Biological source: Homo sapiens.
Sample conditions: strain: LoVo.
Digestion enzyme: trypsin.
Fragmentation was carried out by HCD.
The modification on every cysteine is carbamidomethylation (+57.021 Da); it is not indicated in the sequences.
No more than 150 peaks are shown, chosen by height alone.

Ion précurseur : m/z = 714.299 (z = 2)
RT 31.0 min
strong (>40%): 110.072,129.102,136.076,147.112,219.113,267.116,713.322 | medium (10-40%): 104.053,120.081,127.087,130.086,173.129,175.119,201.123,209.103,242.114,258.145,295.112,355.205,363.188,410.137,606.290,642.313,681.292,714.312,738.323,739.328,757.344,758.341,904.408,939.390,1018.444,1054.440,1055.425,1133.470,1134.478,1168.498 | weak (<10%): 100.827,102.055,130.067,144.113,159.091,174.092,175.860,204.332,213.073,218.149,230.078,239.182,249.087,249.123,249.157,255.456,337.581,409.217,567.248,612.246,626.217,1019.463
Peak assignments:
147.112 y1
218.149 y2
355.205 y3
642.313 y6
757.344 y7
904.408 y8
1018.444 y9
1133.470 y10
567.248 y10++
295.112 b2
410.137 b3
129.102 y1-H2O
130.086 y1-NH3
201.123 y2-NH3
409.217 y4-NH3
267.116 a2
209.103 internal-AH
230.078 internal-N(deam)N
102.055 imm. E
104.053 imm. M
110.072 imm. H
120.081 imm. F
136.076 imm. Y
758.341 y7 iso1
1134.478 y10 iso1
Rank 1: YMN(deam)NFDSEAHAK [confident, 98%]
Molecular formula: C61H86N16O22S
Calculated monoisotopic mass: 1426.5823 Da
Matched intensity: 59%
Cleavages seen: 8 of 11
Residues whose order the peaks leave open: Y1-M2, S7-A9